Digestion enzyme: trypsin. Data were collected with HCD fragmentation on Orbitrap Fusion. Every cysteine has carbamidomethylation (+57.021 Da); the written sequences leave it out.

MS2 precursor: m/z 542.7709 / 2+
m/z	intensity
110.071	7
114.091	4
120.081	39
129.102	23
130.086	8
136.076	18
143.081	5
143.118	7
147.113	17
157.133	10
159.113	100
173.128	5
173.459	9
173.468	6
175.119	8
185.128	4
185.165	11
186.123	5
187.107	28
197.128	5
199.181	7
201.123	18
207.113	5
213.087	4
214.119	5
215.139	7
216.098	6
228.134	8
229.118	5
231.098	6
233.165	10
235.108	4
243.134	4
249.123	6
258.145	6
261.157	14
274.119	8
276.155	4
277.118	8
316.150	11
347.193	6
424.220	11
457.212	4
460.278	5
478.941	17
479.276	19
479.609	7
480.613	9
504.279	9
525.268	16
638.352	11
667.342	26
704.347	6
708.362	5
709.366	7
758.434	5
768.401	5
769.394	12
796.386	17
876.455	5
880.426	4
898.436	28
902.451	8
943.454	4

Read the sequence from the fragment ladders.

Precursor at m/z 542.7709 and 2+, hence neutral mass 1083.527 Da.

y ions: C-terminus first, starting mass water plus a proton (19.018):
y1 147.113: +128.095 = K
y2 261.157: +114.044 = N
y3 424.220: +163.063 = Y
y4 525.268: +101.048 = T
y5 638.352: +113.084 = L/I
y6 769.394: +131.042 = M
y7 898.436: +129.042 = E
MH+ exceeds the last y ion by 186.10, corresponding to tentatively W, or S + V, order unknown

Start at 1.007 (a proton) and follow the b series from the N-terminus:
b2 187.107: +186.100 = tentatively S + V, order unknown
b3 316.150: +129.043 = E

The steps fix [186.100 Da]EMLTYNK, where a mass stands for residues that they leave open. Read L as L or I.

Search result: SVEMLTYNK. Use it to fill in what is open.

Gap 186.100 -> SV (186.100)
Calculated mass 1083.527 Da; observed 1083.527 Da.

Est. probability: 0.99
Fragment annotation: y1+ (147.113) | y2+ (261.157) | y3+ (424.220) | y4+ (525.268) | y5+ (638.352) | y6+ (769.394) | y7+ (898.436) | b2+ (187.107) | b3+ (316.150) | y1-H2O+ (129.102) | y1-NH3+ (130.086) | y7-H2O+ (880.426) | a2+ (159.113) | imm Y (136.076)